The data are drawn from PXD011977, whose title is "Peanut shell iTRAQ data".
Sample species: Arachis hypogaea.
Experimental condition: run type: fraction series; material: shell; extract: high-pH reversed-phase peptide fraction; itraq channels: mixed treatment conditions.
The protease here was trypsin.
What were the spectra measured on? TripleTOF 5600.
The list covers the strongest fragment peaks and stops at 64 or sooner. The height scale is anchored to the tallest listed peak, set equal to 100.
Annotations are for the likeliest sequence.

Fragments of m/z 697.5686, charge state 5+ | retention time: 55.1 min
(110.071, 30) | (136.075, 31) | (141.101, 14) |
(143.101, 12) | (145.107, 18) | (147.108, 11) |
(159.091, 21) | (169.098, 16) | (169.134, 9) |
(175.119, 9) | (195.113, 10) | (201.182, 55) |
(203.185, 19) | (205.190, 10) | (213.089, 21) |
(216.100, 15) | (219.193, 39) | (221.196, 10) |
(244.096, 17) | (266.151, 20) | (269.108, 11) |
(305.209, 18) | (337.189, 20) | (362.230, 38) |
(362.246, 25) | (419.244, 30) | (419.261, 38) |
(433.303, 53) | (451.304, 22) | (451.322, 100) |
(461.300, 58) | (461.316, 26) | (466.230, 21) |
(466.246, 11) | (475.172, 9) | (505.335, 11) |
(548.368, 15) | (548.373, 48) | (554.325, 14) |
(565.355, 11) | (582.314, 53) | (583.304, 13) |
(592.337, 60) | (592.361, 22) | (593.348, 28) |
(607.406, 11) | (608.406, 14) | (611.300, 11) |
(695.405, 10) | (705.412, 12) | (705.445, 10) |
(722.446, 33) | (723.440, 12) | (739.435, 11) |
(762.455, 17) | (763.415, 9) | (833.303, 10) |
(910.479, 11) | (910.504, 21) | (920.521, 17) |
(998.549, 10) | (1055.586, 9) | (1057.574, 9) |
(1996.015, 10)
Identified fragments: y1 +K[+304.2054] 451.322, y2 +P 548.373, b1 +[+304.2054]-N 419.261, b2 +Y 582.314, b3 +L 695.405, b5 +SQ 910.504, b6 +F 1057.574, a2 554.325, immonium H 110.071, immonium Y 136.075, immonium W 159.091
Peptide matches:
* [+304.2054]-NYLSQFVVAPDFDENDVEHWLLPK[+304.2054] (0.90)
PTMs: an iTRAQ 8-plex tag on the N-terminus and an iTRAQ 8-plex tag on K24; Monoisotopic mass: 3482.7972 Da; Mass error: +2.7 ppm; Backbone bonds with an ion: 7 of 23; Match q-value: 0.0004